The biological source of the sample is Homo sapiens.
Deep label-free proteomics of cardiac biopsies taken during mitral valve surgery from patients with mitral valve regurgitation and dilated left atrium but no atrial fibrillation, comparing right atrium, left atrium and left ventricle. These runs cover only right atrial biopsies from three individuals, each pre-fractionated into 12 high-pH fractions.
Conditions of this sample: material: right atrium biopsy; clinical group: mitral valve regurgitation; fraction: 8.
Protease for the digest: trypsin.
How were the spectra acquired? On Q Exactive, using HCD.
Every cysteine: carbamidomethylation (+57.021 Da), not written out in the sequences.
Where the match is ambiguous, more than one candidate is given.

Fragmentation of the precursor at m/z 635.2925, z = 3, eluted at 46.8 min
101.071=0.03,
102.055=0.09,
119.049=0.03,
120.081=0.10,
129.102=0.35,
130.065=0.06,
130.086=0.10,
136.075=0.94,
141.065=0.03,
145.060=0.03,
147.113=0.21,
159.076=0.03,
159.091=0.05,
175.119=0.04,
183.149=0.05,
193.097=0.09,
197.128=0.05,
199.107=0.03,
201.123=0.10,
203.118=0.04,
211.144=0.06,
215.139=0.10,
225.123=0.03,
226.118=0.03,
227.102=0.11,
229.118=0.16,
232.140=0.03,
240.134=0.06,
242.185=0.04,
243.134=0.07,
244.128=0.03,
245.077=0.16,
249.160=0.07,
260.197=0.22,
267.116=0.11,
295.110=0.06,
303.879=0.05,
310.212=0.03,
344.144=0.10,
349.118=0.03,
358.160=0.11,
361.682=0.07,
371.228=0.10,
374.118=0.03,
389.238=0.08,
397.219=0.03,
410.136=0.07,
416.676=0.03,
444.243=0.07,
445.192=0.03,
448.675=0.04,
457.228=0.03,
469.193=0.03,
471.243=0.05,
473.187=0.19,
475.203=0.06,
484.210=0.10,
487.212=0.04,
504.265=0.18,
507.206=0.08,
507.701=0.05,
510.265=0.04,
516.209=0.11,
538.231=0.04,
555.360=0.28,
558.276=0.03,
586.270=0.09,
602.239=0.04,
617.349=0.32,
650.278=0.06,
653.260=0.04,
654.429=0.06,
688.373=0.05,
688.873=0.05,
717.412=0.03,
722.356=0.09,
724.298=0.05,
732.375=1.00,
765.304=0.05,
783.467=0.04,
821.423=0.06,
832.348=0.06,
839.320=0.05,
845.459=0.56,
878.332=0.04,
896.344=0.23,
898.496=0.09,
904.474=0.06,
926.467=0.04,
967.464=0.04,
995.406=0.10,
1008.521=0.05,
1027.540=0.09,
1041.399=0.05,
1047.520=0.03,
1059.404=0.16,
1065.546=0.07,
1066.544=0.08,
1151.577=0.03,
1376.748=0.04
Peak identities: 147.113 (y1), 260.197 (y2), 389.238 (y3), 504.265 (y4), 617.349 (y5), 732.375 (y6), 845.459 (y7), 1008.521 (y8), 1065.546 (y9), 295.110 (b2), 410.136 (b3), 538.231 (b4), 653.260 (b5), 724.298 (b6), 839.320 (b7), 896.344 (b8), 448.675 (b8^2), 1059.404 (b9), 129.102 (y1-H2O), 130.086 (y1-NH3), 242.185 (y2-H2O), 371.228 (y3-H2O), 832.348 (b8-CH4SO), 878.332 (b8-H2O), 995.406 (b9-CH4SO), 1041.399 (b9-H2O), 267.116 (a2), 201.123 (ID-CO internal), 215.139 (EL-CO internal), 225.123 (EL-H2O internal), 229.118 (ID internal), 243.134 (EL internal), 244.128 (DK internal), 245.077 (DE internal), 344.144 (DLD internal), 358.160 (LDE internal), 457.228 (IDLD internal), 471.243 (LDEL internal), 473.187 (DLDE internal), 102.055 (imm(E)), 120.081 (imm(F)), 136.075 (imm(Y)), 1066.544 (y9 M+1)
Best hit: M[Oxidation]FDKN[Deamidated]ADGYIDLDELK, 0.99
Elemental formula: C83H126N18O31S; Monoisotopic mass: 1902.8557 Da; Bond coverage: 14 of 15; Taxon: Homo sapiens; Residues whose order the peaks leave open: M1-F2